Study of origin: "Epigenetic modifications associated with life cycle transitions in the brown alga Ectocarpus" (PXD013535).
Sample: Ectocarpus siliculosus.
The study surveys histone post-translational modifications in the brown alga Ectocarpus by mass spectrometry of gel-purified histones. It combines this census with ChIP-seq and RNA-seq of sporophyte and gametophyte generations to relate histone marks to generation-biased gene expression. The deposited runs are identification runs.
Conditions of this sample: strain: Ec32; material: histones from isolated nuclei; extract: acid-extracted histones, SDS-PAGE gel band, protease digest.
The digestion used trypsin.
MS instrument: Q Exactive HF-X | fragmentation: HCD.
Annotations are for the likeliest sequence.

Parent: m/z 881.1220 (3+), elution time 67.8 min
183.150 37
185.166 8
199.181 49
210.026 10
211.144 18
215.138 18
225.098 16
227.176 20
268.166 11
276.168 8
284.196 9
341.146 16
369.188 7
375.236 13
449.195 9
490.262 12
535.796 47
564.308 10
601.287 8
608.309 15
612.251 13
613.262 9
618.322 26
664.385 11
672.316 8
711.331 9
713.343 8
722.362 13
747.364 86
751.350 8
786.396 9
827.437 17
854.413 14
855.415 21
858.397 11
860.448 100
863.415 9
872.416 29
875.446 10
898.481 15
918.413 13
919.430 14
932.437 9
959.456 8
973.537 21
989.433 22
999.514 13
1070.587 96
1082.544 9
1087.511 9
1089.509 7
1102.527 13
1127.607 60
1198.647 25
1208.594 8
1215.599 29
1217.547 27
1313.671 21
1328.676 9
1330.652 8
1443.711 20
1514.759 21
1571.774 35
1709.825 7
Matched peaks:
y7: 860.448
y9: 1070.587
y6: 747.364
y10: 1127.607
a2: 199.181
y9(2+): 535.796
PI-CO internal: 183.150
b16: 1571.774
b12: 1215.599
y5: 618.322
y11: 1198.647
y8: 973.537
y12: 1313.671
b15: 1514.759
b2: 227.176
b14: 1443.711
PI internal: 211.144
b8: 827.437
DAGP internal: 341.146
b12(2+): 608.309
b9: 898.481
b14(2+): 722.362
y3: 375.236
y4: 490.262
GPI internal: 268.166
b7: 664.385
y10(2+): 564.308
precursor-NH3(3+): 875.446
b3: 284.196
b16(2+): 786.396
b13: 1328.676
y2: 276.168
Potential peptides:
  IIGATAHYATTDLDAGPIIEQDVTR	0.99
Elemental formula: C115H185N31O40
Backbone bonds with an ion: 17 of 24
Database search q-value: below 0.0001
Source protein: ACT domain-containing protein (Esi_0019_0004, D8LH40)
Protein positions: 269-293